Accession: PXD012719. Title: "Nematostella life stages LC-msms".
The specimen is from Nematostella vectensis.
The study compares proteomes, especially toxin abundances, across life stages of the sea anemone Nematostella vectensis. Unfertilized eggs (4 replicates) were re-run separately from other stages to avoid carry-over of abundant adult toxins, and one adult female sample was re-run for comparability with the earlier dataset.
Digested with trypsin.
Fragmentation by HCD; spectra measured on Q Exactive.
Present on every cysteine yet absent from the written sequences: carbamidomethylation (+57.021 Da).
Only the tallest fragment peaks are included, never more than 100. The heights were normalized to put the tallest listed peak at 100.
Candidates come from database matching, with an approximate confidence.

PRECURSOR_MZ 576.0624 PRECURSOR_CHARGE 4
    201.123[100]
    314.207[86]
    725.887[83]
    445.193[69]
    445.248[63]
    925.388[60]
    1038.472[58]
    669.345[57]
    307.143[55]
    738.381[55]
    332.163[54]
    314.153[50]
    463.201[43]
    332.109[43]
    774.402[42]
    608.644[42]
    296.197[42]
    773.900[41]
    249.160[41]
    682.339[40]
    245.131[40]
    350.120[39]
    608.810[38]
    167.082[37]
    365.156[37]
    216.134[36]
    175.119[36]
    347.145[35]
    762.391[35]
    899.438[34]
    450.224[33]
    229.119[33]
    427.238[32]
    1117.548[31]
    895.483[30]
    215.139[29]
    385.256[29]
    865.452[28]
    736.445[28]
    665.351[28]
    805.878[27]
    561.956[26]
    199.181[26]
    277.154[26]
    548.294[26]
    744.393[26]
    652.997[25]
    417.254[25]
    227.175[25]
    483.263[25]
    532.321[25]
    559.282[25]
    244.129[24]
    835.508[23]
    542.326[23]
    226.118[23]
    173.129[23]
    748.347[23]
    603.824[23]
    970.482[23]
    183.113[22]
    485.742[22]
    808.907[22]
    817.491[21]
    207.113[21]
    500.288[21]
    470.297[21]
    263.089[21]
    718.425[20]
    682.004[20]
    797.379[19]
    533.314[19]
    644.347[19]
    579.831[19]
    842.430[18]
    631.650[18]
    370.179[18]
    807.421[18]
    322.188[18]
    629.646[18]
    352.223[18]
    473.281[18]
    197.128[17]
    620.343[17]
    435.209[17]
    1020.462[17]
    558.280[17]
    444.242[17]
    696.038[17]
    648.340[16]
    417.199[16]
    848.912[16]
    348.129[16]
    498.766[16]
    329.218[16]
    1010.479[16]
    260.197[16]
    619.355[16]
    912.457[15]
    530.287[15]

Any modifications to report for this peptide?
Negative.

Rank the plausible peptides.
SKLDKLESAIVFAHNDLLCK
Assignment confidence: very strong, 99%

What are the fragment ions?
  307.143 y2
  533.314 y4
  648.340 y5
  762.391 y6
  899.438 y7
  450.224 y7(2+)
  970.482 y8
  485.742 y8(2+)
  1117.548 y9
  559.282 y9(2+)
  608.810 y10(2+)
  665.351 y11(2+)
  744.393 y13(2+)
  808.907 y14(2+)
  865.452 y15(2+)
  696.038 y18(3+)
  216.134 b2
  329.218 b3
  444.242 b4

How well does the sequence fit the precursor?
The m/z should be 576.0622 in theory, so the error is +0.3 ppm.

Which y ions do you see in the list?
y2, y4, y5, y6, y7, y8, y9, y10, y11, y13, y14, y15 and y18.

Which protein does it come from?
Probable ethanolamine kinase (etnk, A7SK27), residues 192 to 211.